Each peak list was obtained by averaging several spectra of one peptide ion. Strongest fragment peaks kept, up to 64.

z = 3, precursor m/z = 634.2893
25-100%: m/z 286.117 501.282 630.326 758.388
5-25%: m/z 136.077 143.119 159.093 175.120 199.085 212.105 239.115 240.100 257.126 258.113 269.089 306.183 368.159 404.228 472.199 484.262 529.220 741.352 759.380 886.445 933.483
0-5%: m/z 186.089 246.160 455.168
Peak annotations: 175.120 -> y(1) | 246.160 -> y(2) | 404.228 -> y(4) | 501.282 -> y(5) | 630.326 -> y(6) | 758.388 -> y(7) | 886.445 -> y(8) | 286.117 -> b(2) | 472.199 -> b(3) | 529.220 -> b(4) | 741.352 -> y(7)-NH3 | 269.089 -> b(2)-NH3 | 455.168 -> b(3)-NH3 | 186.089 -> int. GQ | 240.100 -> int. EQ-H2O | 257.126 -> int. QQ | 258.113 -> int. EQ | 159.093 -> immonium W | 759.380 -> y(7) isotope
First choice: (+57.02)-NNWGQTEQQQEPSAAR
ID confidence: 0.99
Lower-ranked matches: -
PTMs: carbamidomethylation on the N-terminus; Intensity explained: 81%; Protein match: ATP-dependent protease ATPase subunit HslU (hslU, P0A6H5); Taxon: Escherichia coli; Residues whose order the peaks leave open: N1-N2, Q5-Q8, S13-A14

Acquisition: Organism: Escherichia coli. Which fragmentation method? HCD.